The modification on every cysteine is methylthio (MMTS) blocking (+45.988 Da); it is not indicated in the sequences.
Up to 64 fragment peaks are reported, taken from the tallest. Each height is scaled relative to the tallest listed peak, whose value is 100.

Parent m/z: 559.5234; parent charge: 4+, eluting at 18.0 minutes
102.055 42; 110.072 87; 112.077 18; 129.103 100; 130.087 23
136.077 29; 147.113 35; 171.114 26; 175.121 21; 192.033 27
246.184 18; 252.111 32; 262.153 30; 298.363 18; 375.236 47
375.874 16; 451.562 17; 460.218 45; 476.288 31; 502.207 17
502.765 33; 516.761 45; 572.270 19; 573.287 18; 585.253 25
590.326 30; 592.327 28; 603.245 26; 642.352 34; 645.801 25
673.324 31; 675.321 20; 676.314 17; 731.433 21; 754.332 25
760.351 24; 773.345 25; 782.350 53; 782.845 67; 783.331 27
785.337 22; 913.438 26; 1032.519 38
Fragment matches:
  175.12 y1
  262.15 y2
  375.24 y3
  476.29 y4
  590.33 y5
  460.22 b8²⁺
  1032.52 b9
  516.76 b9²⁺
  673.32 b12²⁺
  102.06 immonium E
  110.07 immonium H
Matches:
1. KDPEPTHNIPTDADNNTLSR (very likely)
Chemical formula: C92H147N29O36; Monoisotopic mass: 2234.0564 Da; Intensity explained: 33%; Backbone bonds with an ion: 8 of 19; Source protein: Uncharacterized protein YML020W (YML020W, Q03722); Location: 132-151; Species: Saccharomyces cerevisiae; Measured neutral mass: 2234.064 Da

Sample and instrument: The biological source of the sample is Saccharomyces cerevisiae. Enzyme: trypsin.